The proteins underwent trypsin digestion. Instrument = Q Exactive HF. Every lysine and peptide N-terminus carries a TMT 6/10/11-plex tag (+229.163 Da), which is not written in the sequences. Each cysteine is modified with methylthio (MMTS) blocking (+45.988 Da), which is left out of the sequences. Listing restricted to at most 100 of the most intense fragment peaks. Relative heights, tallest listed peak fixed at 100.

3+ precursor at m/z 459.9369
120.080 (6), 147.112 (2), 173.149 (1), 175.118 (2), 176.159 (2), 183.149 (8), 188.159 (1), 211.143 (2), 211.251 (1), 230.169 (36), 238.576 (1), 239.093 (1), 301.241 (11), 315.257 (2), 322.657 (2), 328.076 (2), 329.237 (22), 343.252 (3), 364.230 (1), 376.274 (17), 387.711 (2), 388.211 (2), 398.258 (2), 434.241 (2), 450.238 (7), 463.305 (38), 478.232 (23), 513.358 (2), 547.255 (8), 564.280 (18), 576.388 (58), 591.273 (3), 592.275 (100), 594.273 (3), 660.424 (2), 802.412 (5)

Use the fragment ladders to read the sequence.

The precursor appears at m/z 459.9369 with charge 3+; its neutral mass is 1376.789 Da.

In the y series, reading runs from the C-terminus and begins at water plus a proton (19.018):
y1 376.274: +357.256 = K(+229.16)
y2 463.305: +87.031 = S
y3 576.388: +113.083 = L/I
From the last y ion up to MH+: 801.41 = a stretch of undetermined residues

b series, read from the N-terminus, starting from a proton (1.007):
b1 329.237: +328.230 = V with the terminal +229.16
b2 478.232: +148.995 = C(+45.99)
b3 592.275: +114.043 = N
b5 802.412: +210.137 = possibly L/I + P
MH+ less water exceeds the last b ion by 557.37, corresponding to a stretch of undetermined residues

Putting the steps together: VCN{210.137}LSK. This is not a full sequence. L = Leu or Ile.

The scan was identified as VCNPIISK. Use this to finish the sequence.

PI weighs 210.137, for the gap of 210.137.
Calculated mass 1376.793 Da; observed 1376.789 Da.

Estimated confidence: 99%
Fragment assignments: 376.274 y1+; 463.305 y2+; 576.388 y3+; 329.237 b1+; 478.232 b2+; 592.275 b3+; 802.412 b5+; 301.241 a1+; 450.238 a2+; 564.280 a3+; 183.149 internal-PI-CO; 211.143 internal-PI; 230.169 intact tag